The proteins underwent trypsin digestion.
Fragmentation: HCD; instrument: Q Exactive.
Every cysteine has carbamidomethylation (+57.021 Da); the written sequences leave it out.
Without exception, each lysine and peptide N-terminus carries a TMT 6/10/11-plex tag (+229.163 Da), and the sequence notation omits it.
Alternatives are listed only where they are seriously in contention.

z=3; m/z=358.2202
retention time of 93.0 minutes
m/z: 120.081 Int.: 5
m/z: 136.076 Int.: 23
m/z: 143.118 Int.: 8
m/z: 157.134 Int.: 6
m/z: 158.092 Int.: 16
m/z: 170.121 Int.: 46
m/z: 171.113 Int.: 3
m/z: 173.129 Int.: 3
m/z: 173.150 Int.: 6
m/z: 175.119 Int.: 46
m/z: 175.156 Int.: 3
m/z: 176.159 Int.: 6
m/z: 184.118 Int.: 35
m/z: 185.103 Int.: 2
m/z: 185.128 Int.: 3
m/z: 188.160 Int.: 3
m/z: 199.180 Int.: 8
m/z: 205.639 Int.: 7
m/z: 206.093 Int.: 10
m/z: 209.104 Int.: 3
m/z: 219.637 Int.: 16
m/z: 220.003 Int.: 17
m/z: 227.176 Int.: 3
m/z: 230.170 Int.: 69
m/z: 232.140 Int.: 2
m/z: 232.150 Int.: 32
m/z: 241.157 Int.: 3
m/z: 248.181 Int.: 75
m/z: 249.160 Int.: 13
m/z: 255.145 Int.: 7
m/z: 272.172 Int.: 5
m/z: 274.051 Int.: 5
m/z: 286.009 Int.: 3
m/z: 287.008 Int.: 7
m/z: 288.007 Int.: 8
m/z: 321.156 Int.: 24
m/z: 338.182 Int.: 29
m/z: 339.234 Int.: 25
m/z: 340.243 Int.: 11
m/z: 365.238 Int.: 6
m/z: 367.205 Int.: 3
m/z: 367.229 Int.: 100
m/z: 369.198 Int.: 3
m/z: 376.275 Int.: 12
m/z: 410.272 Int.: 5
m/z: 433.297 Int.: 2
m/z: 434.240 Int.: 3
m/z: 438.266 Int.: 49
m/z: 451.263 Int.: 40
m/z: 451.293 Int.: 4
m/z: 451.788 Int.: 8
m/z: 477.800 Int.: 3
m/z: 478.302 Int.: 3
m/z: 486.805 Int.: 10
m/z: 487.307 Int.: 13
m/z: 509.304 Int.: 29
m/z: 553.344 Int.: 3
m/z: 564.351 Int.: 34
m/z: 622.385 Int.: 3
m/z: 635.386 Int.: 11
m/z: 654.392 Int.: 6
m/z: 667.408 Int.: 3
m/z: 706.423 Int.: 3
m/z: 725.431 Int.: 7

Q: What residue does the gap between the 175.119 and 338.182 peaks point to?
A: That is a gap of 163.063, so it matches tyrosine (Y) (residue mass 163.063).

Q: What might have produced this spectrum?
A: HAALLYR
Match probability: 99%

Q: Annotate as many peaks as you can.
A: 136.076 is Imm-Y, 157.134 is int(AL-CO), 158.092 is y(1)-NH3, 175.119 is y(1), 184.118 is b(1)++, 185.128 is int(AL), 199.180 is int(LL-CO), 219.637 is b(2)++, 227.176 is int(LL), 230.170 is whole tag, 321.156 is y(2)-NH3, 338.182 is y(2), 339.234 is a(1), 367.229 is b(1), 410.272 is a(2), 434.240 is y(3)-NH3, 438.266 is b(2), 451.263 is y(3), 509.304 is b(3), 564.351 is y(4), 622.385 is b(4), 635.386 is y(5), 706.423 is y(6)

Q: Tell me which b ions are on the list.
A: b1, b2, b3 and b4.

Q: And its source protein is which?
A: Peroxisomal acyl-coenzyme A oxidase 3 (ACOX3, O15254), residues 603 to 609.

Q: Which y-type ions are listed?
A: y1, y2, y3, y4, y5 and y6.